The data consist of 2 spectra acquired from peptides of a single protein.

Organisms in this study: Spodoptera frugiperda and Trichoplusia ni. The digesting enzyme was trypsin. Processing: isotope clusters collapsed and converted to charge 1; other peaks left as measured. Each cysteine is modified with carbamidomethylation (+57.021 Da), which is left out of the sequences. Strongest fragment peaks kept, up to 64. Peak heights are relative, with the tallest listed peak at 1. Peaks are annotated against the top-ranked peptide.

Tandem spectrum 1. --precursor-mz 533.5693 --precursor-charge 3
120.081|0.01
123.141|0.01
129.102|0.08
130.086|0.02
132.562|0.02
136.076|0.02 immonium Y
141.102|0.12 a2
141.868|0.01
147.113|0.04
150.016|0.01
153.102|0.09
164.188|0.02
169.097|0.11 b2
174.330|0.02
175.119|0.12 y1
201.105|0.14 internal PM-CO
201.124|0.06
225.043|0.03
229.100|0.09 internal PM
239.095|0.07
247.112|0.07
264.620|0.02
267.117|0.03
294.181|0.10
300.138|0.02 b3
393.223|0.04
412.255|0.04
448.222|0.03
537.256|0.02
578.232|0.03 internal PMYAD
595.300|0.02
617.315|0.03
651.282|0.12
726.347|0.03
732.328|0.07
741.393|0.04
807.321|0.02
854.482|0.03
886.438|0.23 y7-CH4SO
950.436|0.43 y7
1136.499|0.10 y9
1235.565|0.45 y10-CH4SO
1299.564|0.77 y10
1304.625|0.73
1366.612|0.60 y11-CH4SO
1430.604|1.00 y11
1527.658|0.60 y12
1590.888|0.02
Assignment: APMYADERDLM(ox)DR - firm, 99%

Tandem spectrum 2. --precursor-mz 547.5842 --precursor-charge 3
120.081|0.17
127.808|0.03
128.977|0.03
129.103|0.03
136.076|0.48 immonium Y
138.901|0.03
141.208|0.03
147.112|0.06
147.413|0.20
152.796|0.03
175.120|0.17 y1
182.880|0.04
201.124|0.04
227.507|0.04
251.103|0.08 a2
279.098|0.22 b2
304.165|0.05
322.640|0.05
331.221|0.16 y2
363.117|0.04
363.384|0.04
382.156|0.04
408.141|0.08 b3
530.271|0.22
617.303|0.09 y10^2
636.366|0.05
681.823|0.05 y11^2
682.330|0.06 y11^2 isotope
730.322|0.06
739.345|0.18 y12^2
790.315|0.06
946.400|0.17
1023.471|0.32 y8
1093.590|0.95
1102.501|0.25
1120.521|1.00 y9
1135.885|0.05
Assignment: YDELPPMYADDRR - firm, 99%

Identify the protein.
RNA-binding protein 4.1-like isoform X1 (LOC113504925, A0A7E5WR67, Trichoplusia ni).

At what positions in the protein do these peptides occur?
YDELPPMYADDRR (195-207), APMYADERDLMDR (208-220).

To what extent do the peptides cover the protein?
Coverage = 26/294 residues = 9%.